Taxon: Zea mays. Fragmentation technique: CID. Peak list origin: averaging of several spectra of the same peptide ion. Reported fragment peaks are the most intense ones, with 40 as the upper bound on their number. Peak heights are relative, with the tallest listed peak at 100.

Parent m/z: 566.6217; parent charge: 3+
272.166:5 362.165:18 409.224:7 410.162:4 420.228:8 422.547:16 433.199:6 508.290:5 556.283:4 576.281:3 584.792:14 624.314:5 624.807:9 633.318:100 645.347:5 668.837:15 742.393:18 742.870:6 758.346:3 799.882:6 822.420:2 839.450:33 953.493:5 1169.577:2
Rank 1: VDFAPGGTNPPHVHPR, 99%
Modified residues: none | Molecular formula: C76H112N24O21 | Theoretical neutral mass: 1696.8434 Da | Bonds covered: 12 of 15 | Order not shown by the fragments: D2-F3, G7-T8, P15-R16
Ion assignments: y(2) (272.166); b(3) (362.165); y(3) (409.224); y(7)^2 (420.228); b(4) (433.199); y(4) (508.290); y(10)^2 (556.283); y(11)-NH3^2 (576.281); y(11)^2 (584.792); y(12)-H2O^2 (624.314); y(12)-NH3^2 (624.807); y(12)^2 (633.318); y(5) (645.347); y(13)^2 (668.837); y(6) (742.393); y(15)^2 (799.882); y(7)-NH3 (822.420); y(7) (839.450); y(8) (953.493)